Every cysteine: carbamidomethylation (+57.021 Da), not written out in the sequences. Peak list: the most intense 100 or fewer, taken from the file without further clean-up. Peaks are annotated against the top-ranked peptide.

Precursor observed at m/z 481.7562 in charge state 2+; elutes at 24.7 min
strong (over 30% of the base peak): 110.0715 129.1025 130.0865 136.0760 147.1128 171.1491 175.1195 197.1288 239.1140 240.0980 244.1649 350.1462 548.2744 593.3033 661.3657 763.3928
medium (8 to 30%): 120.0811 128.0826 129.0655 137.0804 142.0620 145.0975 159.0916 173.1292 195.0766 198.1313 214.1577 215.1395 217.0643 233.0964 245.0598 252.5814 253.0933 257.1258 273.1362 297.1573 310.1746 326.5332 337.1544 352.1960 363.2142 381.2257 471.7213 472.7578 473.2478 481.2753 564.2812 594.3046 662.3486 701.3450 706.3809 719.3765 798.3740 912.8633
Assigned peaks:
mz,ion
110.0715,imm H
129.1025,y1-18
130.0865,y1-17
147.1128,y1
239.1140,b2-18
240.0980,b2-17
244.1649,y2
253.0933,int DH
257.1258,b2
297.1573,y5(2+)
350.1462,int PDH
352.1960,b3-18
363.2142,y3-18
381.2257,y3
472.7578,precursor-18(2+)
473.2478,precursor-17(2+)
564.2812,b5-18
593.3033,y5
594.3046,y5 13C
701.3450,b6-18
706.3809,y6
798.3740,b7-18
Assignment: QQIPDHPK
Certainty: very high
Modifications: none
Monoisotopic mass: 961.4981 Da
Error: -0.3 ppm
Matched intensity: 53%
Organism: Homo sapiens
Peptide ends: one end was not made by the enzyme

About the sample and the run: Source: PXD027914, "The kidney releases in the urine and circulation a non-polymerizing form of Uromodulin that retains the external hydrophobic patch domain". Taxon: Homo sapiens. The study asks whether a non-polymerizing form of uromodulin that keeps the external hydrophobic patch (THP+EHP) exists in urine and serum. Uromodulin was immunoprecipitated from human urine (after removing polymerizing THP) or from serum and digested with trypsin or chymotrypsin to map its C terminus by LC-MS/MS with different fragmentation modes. The sample: material: urine; method: Orbitrap Exploris 480, FAIMS 3 compensation voltages, 180 min gradient. Digestion protease: trypsin. MS/MS fragmentation: HCD.